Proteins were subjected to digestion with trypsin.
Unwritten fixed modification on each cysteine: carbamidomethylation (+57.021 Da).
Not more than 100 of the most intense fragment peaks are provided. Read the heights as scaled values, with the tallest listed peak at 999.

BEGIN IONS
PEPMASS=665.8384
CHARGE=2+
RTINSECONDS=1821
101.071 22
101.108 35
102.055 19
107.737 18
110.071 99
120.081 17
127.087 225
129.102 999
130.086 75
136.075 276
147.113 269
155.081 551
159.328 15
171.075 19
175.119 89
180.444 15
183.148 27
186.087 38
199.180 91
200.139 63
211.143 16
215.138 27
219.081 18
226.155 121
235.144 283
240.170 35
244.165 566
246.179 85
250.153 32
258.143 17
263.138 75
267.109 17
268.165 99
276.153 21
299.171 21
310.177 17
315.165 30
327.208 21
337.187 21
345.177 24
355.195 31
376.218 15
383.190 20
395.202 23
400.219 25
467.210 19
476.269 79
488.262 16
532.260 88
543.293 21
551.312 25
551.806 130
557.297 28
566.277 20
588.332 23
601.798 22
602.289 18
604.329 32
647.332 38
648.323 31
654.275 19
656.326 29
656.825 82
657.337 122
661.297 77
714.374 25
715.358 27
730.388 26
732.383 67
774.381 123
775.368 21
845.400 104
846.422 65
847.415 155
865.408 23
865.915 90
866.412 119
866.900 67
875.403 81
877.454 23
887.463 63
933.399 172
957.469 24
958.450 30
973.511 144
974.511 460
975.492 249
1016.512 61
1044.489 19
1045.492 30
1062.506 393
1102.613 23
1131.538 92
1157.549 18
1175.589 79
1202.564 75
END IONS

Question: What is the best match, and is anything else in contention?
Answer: KADEIIEHYGR, 99%

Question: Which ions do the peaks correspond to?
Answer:
Y immonium	136.075
y6	774.381
parent-NH3(2+)	657.337
H immonium	110.071
y9	1131.538
y1	175.119
y4	532.260
parent-H2O(2+)	656.825
y5	661.297
y10	1202.564
b2	200.139
y7	887.463
y8	1016.512
a1	101.108
b3	315.165
b5	557.297
b7(2+)	400.219
y3	395.202
y10(2+)	601.798
y9(2+)	566.277
E immonium	102.055

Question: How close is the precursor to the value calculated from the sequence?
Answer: Against the calculated m/z of 665.8411, the error is -4.1 ppm.